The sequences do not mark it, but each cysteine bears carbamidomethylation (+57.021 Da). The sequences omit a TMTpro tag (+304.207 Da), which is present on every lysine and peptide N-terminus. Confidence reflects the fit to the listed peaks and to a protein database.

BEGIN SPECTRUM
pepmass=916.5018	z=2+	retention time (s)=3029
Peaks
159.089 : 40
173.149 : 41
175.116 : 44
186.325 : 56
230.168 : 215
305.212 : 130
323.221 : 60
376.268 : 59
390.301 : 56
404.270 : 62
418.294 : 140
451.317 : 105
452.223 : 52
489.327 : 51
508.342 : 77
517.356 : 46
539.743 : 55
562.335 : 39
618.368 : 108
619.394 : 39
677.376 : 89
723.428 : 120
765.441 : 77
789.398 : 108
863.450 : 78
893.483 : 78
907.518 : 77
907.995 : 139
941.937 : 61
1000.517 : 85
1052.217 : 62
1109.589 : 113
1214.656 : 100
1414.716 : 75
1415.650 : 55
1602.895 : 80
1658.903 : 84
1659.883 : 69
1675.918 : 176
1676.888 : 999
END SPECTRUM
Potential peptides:
1. LAEFQTDSQGK [high, 99%]
Formula: C68[13C]14H132N16[15N]4O26 | Error: -4.5 ppm | Backbone bonds with an ion: 8 of 10 | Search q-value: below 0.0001 | Neutral mass: 1830.989 Da | Residues whose order the peaks leave open: T6-D7, S8-Q9
Assigned peaks: 305.212: intact tag, 390.301: a1, 418.294: b1, 451.317: y1, 489.327: b2, 508.342: y2, 618.368: b3, 723.428: y4, 765.441: b4, 893.483: b5, 907.518: precursor-H2O^2, 907.995: precursor-NH3^2, 1109.589: b7, 1214.656: y8, 1414.716: y10

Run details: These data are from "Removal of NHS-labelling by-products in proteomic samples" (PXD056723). Species listed for the study: Homo sapiens and Bos taurus. Sample details: strain: Expi293; material: cell line tryptic peptides; treatment: Tris quench. The digesting enzyme was trypsin. Spectra were acquired by HCD fragmentation; the instrument was Orbitrap Ascend.